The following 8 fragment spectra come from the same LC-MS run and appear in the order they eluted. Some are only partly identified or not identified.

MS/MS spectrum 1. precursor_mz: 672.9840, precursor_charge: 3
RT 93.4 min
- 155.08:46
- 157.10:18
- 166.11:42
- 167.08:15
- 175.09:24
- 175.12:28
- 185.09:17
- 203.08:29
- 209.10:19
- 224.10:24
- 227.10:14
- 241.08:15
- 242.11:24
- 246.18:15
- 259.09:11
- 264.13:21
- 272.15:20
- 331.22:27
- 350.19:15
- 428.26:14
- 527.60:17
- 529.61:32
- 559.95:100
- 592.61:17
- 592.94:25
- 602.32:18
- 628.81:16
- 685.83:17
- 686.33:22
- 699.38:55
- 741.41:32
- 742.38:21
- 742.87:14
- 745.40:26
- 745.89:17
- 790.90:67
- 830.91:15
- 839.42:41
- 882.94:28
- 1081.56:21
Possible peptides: {"GPSPPLNGNILSC[+57.0215]S[+79.9663]PDRR": "more likely than not", "GPSPPLNGNILS[+79.9663]C[+57.0215]SPDRR": "less likely"}
The fragments leave the site open.
Fragment annotation for the leading candidate:
- 155.08:46 (b2)
- 157.10:18 (unknown)
- 166.11:42 (y2++)
- 167.08:15 (unknown)
- 175.09:24 (unknown)
- 175.12:28 (y1)
- 185.09:17 (unknown)
- 203.08:29 (unknown)
- 209.10:19 (unknown)
- 224.10:24 (b3-H2O)
- 227.10:14 (unknown)
- 241.08:15 (unknown)
- 242.11:24 (b3)
- 246.18:15 (unknown)
- 259.09:11 (unknown)
- 264.13:21 (unknown)
- 272.15:20 (y4++)
- 331.22:27 (y2)
- 350.19:15 (unknown)
- 428.26:14 (unknown)
- 527.60:17 (unknown)
- 529.61:32 (unknown)
- 559.95:100 (unknown)
- 592.61:17 (y15+++)
- 592.94:25 (y15+++ M+1)
- 602.32:18 (unknown)
- 628.81:16 (y11-H3PO4++)
- 685.83:17 (y12-H3PO4++)
- 686.33:22 (y12-H3PO4++ M+1)
- 699.38:55 (unknown)
- 741.41:32 (unknown)
- 742.38:21 (y13-H3PO4++)
- 742.87:14 (unknown)
- 745.40:26 (unknown)
- 745.89:17 (unknown)
- 790.90:67 (y14-H3PO4++)
- 830.91:15 (unknown)
- 839.42:41 (y15-H3PO4++)
- 882.94:28 (y16-H3PO4++)
- 1081.56:21 (unknown)

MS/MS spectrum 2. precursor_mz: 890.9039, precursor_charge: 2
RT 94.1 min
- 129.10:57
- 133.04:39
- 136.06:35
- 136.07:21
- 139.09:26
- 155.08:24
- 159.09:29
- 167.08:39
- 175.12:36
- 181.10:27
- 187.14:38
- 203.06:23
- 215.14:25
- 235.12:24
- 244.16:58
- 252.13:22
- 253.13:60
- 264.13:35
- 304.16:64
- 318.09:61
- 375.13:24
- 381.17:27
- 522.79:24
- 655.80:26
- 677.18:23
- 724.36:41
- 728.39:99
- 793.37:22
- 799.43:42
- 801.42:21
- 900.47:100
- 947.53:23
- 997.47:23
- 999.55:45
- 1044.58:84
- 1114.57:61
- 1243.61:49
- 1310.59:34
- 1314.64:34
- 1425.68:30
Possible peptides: {"ST[+79.9663]PTAEDVTAPLVDER": "about even", "S[+79.9663]TPTAEDVTAPLVDER": "less likely", "STPT[+79.9663]AEDVTAPLVDER": "less likely"}
The fragments leave the site open.
Fragment annotation for the leading candidate:
- 129.10:57 (unknown)
- 133.04:39 (unknown)
- 136.06:35 (unknown)
- 136.07:21 (unknown)
- 139.09:26 (unknown)
- 155.08:24 (unknown)
- 159.09:29 (unknown)
- 167.08:39 (unknown)
- 175.12:36 (y1)
- 181.10:27 (unknown)
- 187.14:38 (unknown)
- 203.06:23 (unknown)
- 215.14:25 (unknown)
- 235.12:24 (unknown)
- 244.16:58 (unknown)
- 252.13:22 (unknown)
- 253.13:60 (unknown)
- 264.13:35 (unknown)
- 304.16:64 (y2)
- 318.09:61 (unknown)
- 375.13:24 (unknown)
- 381.17:27 (unknown)
- 522.79:24 (unknown)
- 655.80:26 (unknown)
- 677.18:23 (unknown)
- 724.36:41 (unknown)
- 728.39:99 (y6)
- 793.37:22 (unknown)
- 799.43:42 (y7)
- 801.42:21 (unknown)
- 900.47:100 (y8)
- 947.53:23 (unknown)
- 997.47:23 (unknown)
- 999.55:45 (y9)
- 1044.58:84 (unknown)
- 1114.57:61 (y10)
- 1243.61:49 (y11)
- 1310.59:34 (unknown)
- 1314.64:34 (y12)
- 1425.68:30 (unknown)

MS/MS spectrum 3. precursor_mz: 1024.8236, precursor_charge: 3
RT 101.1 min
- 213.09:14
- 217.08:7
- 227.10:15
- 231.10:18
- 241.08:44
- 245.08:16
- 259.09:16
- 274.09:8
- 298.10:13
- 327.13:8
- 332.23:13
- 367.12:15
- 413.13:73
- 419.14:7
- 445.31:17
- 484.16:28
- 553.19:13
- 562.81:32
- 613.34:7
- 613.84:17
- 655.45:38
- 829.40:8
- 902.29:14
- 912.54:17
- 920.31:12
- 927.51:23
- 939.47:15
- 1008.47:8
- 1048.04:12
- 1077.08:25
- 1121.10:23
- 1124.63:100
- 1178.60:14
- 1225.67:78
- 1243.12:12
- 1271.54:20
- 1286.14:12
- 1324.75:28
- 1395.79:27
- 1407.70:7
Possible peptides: {"EEGDASEDSPLSSASSQAVTPDEQPILGKK": "highly likely"}
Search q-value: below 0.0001
Fragment annotation:
- 213.09:14 (PD internal)
- 217.08:7 (SE internal)
- 227.10:15 (unknown)
- 231.10:18 (a2)
- 241.08:44 (b2-H2O)
- 245.08:16 (ED internal)
- 259.09:16 (b2)
- 274.09:8 (unknown)
- 298.10:13 (b3-H2O)
- 327.13:8 (unknown)
- 332.23:13 (y3)
- 367.12:15 (unknown)
- 413.13:73 (b4-H2O)
- 419.14:7 (SEDS internal)
- 445.31:17 (y4)
- 484.16:28 (b5-H2O)
- 553.19:13 (unknown)
- 562.81:32 (y10++)
- 613.34:7 (y11++)
- 613.84:17 (unknown)
- 655.45:38 (y6)
- 829.40:8 (unknown)
- 902.29:14 (b9-H2O)
- 912.54:17 (y8)
- 920.31:12 (b9)
- 927.51:23 (unknown)
- 939.47:15 (unknown)
- 1008.47:8 (unknown)
- 1048.04:12 (unknown)
- 1077.08:25 (y21++)
- 1121.10:23 (unknown)
- 1124.63:100 (y10)
- 1178.60:14 (unknown)
- 1225.67:78 (y11)
- 1243.12:12 (unknown)
- 1271.54:20 (unknown)
- 1286.14:12 (y25++)
- 1324.75:28 (y12)
- 1395.79:27 (y13)
- 1407.70:7 (y28++)

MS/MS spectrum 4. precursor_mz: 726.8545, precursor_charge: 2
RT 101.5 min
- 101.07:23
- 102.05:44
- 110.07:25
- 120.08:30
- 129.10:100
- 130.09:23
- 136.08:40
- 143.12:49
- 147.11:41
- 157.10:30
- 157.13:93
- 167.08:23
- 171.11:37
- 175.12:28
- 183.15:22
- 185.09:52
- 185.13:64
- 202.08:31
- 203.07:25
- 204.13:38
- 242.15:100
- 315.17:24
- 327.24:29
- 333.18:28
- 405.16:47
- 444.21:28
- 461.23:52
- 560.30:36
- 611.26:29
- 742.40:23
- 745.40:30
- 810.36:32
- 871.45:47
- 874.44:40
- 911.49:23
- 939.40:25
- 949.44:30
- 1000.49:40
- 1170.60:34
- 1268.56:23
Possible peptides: {"ALGLEES[+79.9663]LVQEGK": "almost certain"}
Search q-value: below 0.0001
Fragment annotation:
- 101.07:23 (Imm-Q)
- 102.05:44 (Imm-E)
- 110.07:25 (unknown)
- 120.08:30 (unknown)
- 129.10:100 (y1-H2O)
- 130.09:23 (y1-NH3)
- 136.08:40 (unknown)
- 143.12:49 (LG-CO internal)
- 147.11:41 (y1)
- 157.10:30 (unknown)
- 157.13:93 (a2)
- 167.08:23 (unknown)
- 171.11:37 (LG internal)
- 175.12:28 (unknown)
- 183.15:22 (unknown)
- 185.09:52 (unknown)
- 185.13:64 (b2)
- 202.08:31 (unknown)
- 203.07:25 (unknown)
- 204.13:38 (y2)
- 242.15:100 (b3)
- 315.17:24 (y3-H2O)
- 327.24:29 (unknown)
- 333.18:28 (y3)
- 405.16:47 (unknown)
- 444.21:28 (y4-NH3)
- 461.23:52 (y4)
- 560.30:36 (y5)
- 611.26:29 (unknown)
- 742.40:23 (y7-H3PO4)
- 745.40:30 (unknown)
- 810.36:32 (unknown)
- 871.45:47 (y8-H3PO4)
- 874.44:40 (unknown)
- 911.49:23 (unknown)
- 939.40:25 (unknown)
- 949.44:30 (unknown)
- 1000.49:40 (y9-H3PO4)
- 1170.60:34 (y11-H3PO4)
- 1268.56:23 (unknown)

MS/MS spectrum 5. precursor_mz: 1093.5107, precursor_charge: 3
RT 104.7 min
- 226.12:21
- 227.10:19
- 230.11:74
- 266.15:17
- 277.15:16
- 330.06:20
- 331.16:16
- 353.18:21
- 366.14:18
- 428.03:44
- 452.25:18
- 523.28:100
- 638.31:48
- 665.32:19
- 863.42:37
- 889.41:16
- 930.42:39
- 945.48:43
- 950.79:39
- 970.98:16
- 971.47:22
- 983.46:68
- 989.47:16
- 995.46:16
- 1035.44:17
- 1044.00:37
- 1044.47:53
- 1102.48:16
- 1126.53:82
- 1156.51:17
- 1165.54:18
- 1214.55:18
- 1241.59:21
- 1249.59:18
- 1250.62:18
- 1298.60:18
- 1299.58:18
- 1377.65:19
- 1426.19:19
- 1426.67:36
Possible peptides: {"TQTPPASPAPQPTEERLPSS[+79.9663]PVYEDAASFK": "more likely than not", "TQTPPASPAPQPTEERLPS[+79.9663]SPVYEDAASFK": "less likely", "TQTPPASPAPQPT[+79.9663]EERLPSSPVYEDAASFK": "less likely"}
The fragments leave the site open.
Protein: Src substrate cortactin (CTTN, A0A1D5RDP4)
Fragment annotation for the leading candidate:
- 226.12:21 (PQ internal)
- 227.10:19 (unknown)
- 230.11:74 (b2)
- 266.15:17 (PPA internal)
- 277.15:16 (y2-NH3)
- 330.06:20 (unknown)
- 331.16:16 (b3)
- 353.18:21 (PPAS internal)
- 366.14:18 (unknown)
- 428.03:44 (unknown)
- 452.25:18 (y4)
- 523.28:100 (y5)
- 638.31:48 (y6)
- 665.32:19 (b7-H2O)
- 863.42:37 (unknown)
- 889.41:16 (unknown)
- 930.42:39 (y8)
- 945.48:43 (unknown)
- 950.79:39 (unknown)
- 970.98:16 (unknown)
- 971.47:22 (unknown)
- 983.46:68 (unknown)
- 989.47:16 (unknown)
- 995.46:16 (unknown)
- 1035.44:17 (unknown)
- 1044.00:37 (unknown)
- 1044.47:53 (y18-H2O++)
- 1102.48:16 (unknown)
- 1126.53:82 (y10)
- 1156.51:17 (unknown)
- 1165.54:18 (unknown)
- 1214.55:18 (y21++)
- 1241.59:21 (unknown)
- 1249.59:18 (y23-H3PO4++)
- 1250.62:18 (unknown)
- 1298.60:18 (y23++)
- 1299.58:18 (unknown)
- 1377.65:19 (y25++)
- 1426.19:19 (unknown)
- 1426.67:36 (unknown)

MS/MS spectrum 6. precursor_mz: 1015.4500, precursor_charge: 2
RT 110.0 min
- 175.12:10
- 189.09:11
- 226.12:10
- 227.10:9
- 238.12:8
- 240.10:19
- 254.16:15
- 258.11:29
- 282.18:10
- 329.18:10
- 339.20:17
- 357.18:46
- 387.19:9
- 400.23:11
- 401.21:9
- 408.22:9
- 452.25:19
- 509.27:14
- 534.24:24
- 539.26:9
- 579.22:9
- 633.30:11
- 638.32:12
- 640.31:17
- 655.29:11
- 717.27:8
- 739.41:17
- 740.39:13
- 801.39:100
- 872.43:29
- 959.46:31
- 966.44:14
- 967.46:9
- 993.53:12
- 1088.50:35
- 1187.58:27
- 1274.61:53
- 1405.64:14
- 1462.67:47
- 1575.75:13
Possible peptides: {"TSS[+79.9663]VLGMSVESAPAVEEEK": "more likely than not"}
Fragment annotation:
- 175.12:10 (unknown)
- 189.09:11 (b2)
- 226.12:10 (unknown)
- 227.10:9 (unknown)
- 238.12:8 (unknown)
- 240.10:19 (unknown)
- 254.16:15 (unknown)
- 258.11:29 (b3-H3PO4)
- 282.18:10 (unknown)
- 329.18:10 (unknown)
- 339.20:17 (APAV internal)
- 357.18:46 (b4-H3PO4)
- 387.19:9 (y3-H2O)
- 400.23:11 (unknown)
- 401.21:9 (unknown)
- 408.22:9 (unknown)
- 452.25:19 (unknown)
- 509.27:14 (unknown)
- 534.24:24 (y4)
- 539.26:9 (unknown)
- 579.22:9 (unknown)
- 633.30:11 (y5)
- 638.32:12 (unknown)
- 640.31:17 (unknown)
- 655.29:11 (PAVEEE internal)
- 717.27:8 (unknown)
- 739.41:17 (unknown)
- 740.39:13 (unknown)
- 801.39:100 (y7)
- 872.43:29 (y8)
- 959.46:31 (y9)
- 966.44:14 (unknown)
- 967.46:9 (unknown)
- 993.53:12 (unknown)
- 1088.50:35 (y10)
- 1187.58:27 (y11)
- 1274.61:53 (y12)
- 1405.64:14 (y13)
- 1462.67:47 (y14)
- 1575.75:13 (y15)

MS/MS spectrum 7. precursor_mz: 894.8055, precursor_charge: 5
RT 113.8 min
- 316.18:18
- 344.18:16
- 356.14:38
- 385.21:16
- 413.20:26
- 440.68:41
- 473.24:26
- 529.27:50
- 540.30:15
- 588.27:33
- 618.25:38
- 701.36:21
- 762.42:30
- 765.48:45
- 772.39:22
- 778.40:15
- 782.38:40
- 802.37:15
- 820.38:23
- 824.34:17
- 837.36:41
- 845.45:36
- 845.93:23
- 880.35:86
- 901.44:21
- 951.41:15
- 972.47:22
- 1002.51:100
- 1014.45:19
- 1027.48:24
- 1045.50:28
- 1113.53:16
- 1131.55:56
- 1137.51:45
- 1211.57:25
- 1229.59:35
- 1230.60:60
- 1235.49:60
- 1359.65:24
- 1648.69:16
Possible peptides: {"EFQTGKEPQPSPPAQETGYSTLAQSYPSDLPEEPSS[+79.9663]PQER": "about even", "EFQTGKEPQPSPPAQETGYSTLAQSYPSDLPEEPS[+79.9663]SPQER": "less likely"}
The fragments leave the site open.
Fragment annotation for the leading candidate:
- 316.18:18 (unknown)
- 344.18:16 (unknown)
- 356.14:38 (PEE internal)
- 385.21:16 (unknown)
- 413.20:26 (PSDL internal)
- 440.68:41 (y7++)
- 473.24:26 (unknown)
- 529.27:50 (y4)
- 540.30:15 (unknown)
- 588.27:33 (unknown)
- 618.25:38 (y10++)
- 701.36:21 (unknown)
- 762.42:30 (unknown)
- 765.48:45 (unknown)
- 772.39:22 (unknown)
- 778.40:15 (unknown)
- 782.38:40 (y7-H3PO4)
- 802.37:15 (b7-H2O)
- 820.38:23 (b7)
- 824.34:17 (y14++)
- 837.36:41 (unknown)
- 845.45:36 (unknown)
- 845.93:23 (unknown)
- 880.35:86 (y7)
- 901.44:21 (unknown)
- 951.41:15 (unknown)
- 972.47:22 (unknown)
- 1002.51:100 (unknown)
- 1014.45:19 (unknown)
- 1027.48:24 (b9-H2O)
- 1045.50:28 (b9)
- 1113.53:16 (unknown)
- 1131.55:56 (unknown)
- 1137.51:45 (y10-H3PO4)
- 1211.57:25 (b11-H2O)
- 1229.59:35 (b11)
- 1230.60:60 (unknown)
- 1235.49:60 (y10)
- 1359.65:24 (unknown)
- 1648.69:16 (unknown)
Probable second peptide in the scan: TITLEVEPSDTIENVK, 2+, precursor 894.47. Ions: 316.18 b3, 1002.51 y9, 1131.55 y10, 1359.65 y12

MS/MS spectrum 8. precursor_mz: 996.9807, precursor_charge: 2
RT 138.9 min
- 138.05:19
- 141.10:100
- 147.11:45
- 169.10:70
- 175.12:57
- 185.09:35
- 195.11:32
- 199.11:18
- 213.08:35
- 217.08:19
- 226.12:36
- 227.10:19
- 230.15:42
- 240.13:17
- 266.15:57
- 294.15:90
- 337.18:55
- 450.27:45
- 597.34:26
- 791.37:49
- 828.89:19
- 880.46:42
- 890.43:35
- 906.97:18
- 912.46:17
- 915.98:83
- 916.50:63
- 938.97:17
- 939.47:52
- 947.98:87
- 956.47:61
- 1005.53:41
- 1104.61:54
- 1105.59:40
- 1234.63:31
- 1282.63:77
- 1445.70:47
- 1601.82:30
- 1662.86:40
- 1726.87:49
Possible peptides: {"APPALFGHTLVAS[+79.9663]LEDM[+15.9949]K": "almost certain"}
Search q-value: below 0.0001
Fragment annotation:
- 138.05:19 (unknown)
- 141.10:100 (a2)
- 147.11:45 (y1)
- 169.10:70 (b2)
- 175.12:57 (unknown)
- 185.09:35 (unknown)
- 195.11:32 (PP internal)
- 199.11:18 (unknown)
- 213.08:35 (unknown)
- 217.08:19 (unknown)
- 226.12:36 (unknown)
- 227.10:19 (unknown)
- 230.15:42 (y2-CH4SO)
- 240.13:17 (unknown)
- 266.15:57 (b3)
- 294.15:90 (y2)
- 337.18:55 (b4)
- 450.27:45 (b5)
- 597.34:26 (b6)
- 791.37:49 (unknown)
- 828.89:19 (unknown)
- 880.46:42 (unknown)
- 890.43:35 (y8-H3PO4)
- 906.97:18 (unknown)
- 912.46:17 (y17-H3PO4++)
- 915.98:83 (unknown)
- 916.50:63 (unknown)
- 938.97:17 (unknown)
- 939.47:52 (unknown)
- 947.98:87 (p-H3PO4++)
- 956.47:61 (unknown)
- 1005.53:41 (unknown)
- 1104.61:54 (b11)
- 1105.59:40 (unknown)
- 1234.63:31 (unknown)
- 1282.63:77 (unknown)
- 1445.70:47 (y13-H3PO4)
- 1601.82:30 (b16-H3PO4)
- 1662.86:40 (unknown)
- 1726.87:49 (y16-H3PO4)

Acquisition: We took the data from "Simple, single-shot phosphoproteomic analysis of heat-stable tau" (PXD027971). Organisms in this study: Macaca mulatta and Rattus norvegicus. Experimental condition: material: dorsolateral prefrontal cortex; time: 25.3 years of age; age group: aged; extract: heat-stable fraction, TiO2 phosphopeptide enrichment. Digested with trypsin. MS/MS acquired on Q Exactive.